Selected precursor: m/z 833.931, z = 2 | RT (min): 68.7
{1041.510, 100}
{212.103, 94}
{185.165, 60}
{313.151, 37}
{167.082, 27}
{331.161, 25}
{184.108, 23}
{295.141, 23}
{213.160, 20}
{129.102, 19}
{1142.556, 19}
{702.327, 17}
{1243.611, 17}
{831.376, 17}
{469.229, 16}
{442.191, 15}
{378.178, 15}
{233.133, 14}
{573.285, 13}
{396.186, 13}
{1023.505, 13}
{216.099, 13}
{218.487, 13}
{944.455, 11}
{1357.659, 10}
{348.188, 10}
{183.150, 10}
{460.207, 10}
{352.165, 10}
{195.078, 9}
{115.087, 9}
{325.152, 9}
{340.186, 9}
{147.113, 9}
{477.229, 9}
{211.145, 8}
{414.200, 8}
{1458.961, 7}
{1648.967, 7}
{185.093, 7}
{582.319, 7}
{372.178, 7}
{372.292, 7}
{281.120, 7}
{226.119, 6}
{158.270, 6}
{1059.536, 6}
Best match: no confident match
Precursor neutral mass: 1665.847 Da

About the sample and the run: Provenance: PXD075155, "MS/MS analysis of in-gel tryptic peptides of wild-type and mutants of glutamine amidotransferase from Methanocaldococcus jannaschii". The sample derives from Methanocaldococcus jannaschii. Cleavage enzyme: trypsin. Instrument | Q Exactive HF.